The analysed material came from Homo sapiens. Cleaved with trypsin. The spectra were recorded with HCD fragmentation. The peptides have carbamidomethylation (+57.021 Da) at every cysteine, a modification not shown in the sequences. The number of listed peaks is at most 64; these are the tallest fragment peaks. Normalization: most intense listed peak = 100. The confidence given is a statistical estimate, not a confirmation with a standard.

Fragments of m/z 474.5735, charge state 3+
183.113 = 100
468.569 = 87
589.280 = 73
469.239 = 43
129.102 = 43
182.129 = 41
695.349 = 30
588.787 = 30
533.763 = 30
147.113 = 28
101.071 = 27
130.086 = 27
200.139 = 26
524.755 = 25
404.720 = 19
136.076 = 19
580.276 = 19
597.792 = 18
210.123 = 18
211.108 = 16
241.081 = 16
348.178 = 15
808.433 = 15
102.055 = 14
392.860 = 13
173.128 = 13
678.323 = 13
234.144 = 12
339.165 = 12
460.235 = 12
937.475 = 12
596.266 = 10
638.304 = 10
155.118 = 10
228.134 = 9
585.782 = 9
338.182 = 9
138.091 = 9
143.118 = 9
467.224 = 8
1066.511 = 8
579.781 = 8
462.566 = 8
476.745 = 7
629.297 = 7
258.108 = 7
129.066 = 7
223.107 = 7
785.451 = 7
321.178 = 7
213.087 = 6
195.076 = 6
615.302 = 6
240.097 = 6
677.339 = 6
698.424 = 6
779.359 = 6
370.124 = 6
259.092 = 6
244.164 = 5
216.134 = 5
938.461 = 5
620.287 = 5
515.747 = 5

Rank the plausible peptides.
QVQEEISRMSSK (confident, 99%)

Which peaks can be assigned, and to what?
a1+ 101.07
imm E 102.06
y1-H2O+ 129.10
y1-NH3+ 130.09
y1+ 147.11
a2+ 200.14
b2-H2O+ 210.12
b2-NH3+ 211.11
y2-H2O+ 216.13
b2+ 228.13
y2+ 234.14
internal QE-H2O 240.10
internal EE-H2O 241.08
internal QE 258.11
internal EE 259.09
y3+ 321.18
b3-H2O+ 338.18
b3-NH3+ 339.17
y6++ 348.18
y7++ 404.72
y8-H2O++ 460.24
b4-H2O+ 467.22
precursor-H2O+++ 468.57
y8++ 469.24
b8-H2O++ 476.75
y9-H2O++ 524.76
y9++ 533.76
b10-H2O++ 585.78
y10-H2O++ 588.79
y10-NH3++ 589.28
b5-H2O+ 596.27
y10++ 597.79
b11-H2O++ 629.30
b11++ 638.30
y6-H2O+ 677.34
y6-NH3+ 678.32
y6+ 695.35
y7+ 808.43
y8+ 937.48
y9+ 1066.51

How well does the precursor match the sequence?
Calculated m/z: 474.5733; error: +0.5 ppm.

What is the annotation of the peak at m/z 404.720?
It is y7++ at m/z 404.720: the last 7 residues (ISRMSSK), charge 2+.